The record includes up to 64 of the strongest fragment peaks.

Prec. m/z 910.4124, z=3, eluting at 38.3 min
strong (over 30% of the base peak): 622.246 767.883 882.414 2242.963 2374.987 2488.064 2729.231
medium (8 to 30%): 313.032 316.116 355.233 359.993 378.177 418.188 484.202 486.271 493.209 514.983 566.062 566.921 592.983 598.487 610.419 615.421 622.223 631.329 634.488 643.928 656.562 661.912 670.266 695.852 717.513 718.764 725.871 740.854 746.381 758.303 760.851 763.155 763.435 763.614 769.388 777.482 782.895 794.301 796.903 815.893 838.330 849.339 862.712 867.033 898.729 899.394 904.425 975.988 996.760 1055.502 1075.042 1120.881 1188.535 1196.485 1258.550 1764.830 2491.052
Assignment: LQIMAEHPLLEDGSGGDMNVEDC[Carbamidomethyl]AK
Match confidence: fairly high
Molecular formula: C112H181N31O42S3
Cleavages seen: 10 of 24
From protein: Ribosome maturation factor RimP (rimP, B8GX01)
Protein positions: 40-64
Fragment matches: 355.233 b3 | 378.177 y3 | 418.188 y7^2+ | 486.271 b4 | 493.209 y4 | 622.246 y5 | 670.266 y13^2+ | 695.852 b12^2+ | 718.764 y14-H2O^2+ | 767.883 b14^2+ | 815.893 b16-H2O^2+ | 882.414 b17^2+ | 2374.987 y22 | 2488.064 y23

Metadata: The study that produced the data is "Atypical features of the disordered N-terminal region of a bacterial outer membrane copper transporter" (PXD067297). This sample is of Caulobacter vibrioides NA1000 origin. Recorded for this sample: strain: NA1000; medium: PYE. Proteolytic enzyme: trypsin. The instrument was timsTOF Pro.